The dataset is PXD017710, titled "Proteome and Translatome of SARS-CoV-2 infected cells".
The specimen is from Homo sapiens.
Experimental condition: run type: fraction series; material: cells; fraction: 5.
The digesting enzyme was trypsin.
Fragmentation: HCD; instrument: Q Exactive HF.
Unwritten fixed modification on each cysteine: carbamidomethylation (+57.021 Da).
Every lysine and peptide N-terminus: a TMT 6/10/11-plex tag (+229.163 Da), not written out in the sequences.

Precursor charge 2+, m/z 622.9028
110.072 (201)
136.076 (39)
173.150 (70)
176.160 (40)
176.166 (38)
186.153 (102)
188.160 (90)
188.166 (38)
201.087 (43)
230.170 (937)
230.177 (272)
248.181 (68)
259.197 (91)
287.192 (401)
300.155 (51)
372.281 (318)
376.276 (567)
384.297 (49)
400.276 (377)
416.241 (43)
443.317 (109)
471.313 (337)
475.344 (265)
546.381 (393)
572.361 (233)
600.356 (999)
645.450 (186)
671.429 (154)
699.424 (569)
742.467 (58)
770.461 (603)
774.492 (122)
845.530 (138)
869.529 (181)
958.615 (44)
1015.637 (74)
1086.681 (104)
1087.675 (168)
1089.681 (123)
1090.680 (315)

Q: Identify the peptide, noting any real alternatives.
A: {"GLAEVAVK": "99%"}

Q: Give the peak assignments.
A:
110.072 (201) ?
136.076 (39) ?
173.150 (70) ?
176.160 (40) ?
176.166 (38) ?
186.153 (102) ?
188.160 (90) ?
188.166 (38) ?
201.087 (43) AE internal
230.170 (937) intact tag
230.177 (272) ?
248.181 (68) ?
259.197 (91) a1
287.192 (401) b1
300.155 (51) AEV internal
372.281 (318) a2
376.276 (567) y1
384.297 (49) ?
400.276 (377) b2
416.241 (43) ?
443.317 (109) a3
471.313 (337) b3
475.344 (265) y2
546.381 (393) y3
572.361 (233) a4
600.356 (999) b4
645.450 (186) y4
671.429 (154) a5
699.424 (569) b5
742.467 (58) a6
770.461 (603) b6
774.492 (122) y5
845.530 (138) y6
869.529 (181) b7
958.615 (44) y7
1015.637 (74) ?
1086.681 (104) ?
1087.675 (168) ?
1089.681 (123) ?
1090.680 (315) ?